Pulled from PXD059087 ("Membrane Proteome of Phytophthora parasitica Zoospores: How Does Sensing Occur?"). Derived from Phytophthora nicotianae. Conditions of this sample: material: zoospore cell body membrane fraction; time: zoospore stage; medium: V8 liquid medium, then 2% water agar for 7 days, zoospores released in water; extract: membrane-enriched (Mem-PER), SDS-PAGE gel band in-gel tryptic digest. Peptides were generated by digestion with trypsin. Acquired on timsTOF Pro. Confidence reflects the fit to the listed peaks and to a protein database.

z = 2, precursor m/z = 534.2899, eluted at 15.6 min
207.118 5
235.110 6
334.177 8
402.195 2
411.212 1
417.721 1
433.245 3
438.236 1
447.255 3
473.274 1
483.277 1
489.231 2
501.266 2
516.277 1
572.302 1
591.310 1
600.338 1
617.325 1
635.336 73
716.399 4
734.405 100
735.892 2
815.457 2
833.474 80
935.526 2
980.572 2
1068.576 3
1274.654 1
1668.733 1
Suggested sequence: SFVVTSGGVSK (prob. 90%)
Modified residues: none | Molecular formula: C47H78N12O16 | Error: -0.6 ppm | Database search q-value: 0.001
Ions assigned:
b2: 235.110
b3: 334.177
b4: 433.245
y5: 447.255
b5-H2O: 516.277
y7-H2O: 617.325
y7: 635.336
y8-H2O: 716.399
y8: 734.405
y9-H2O: 815.457
y9: 833.474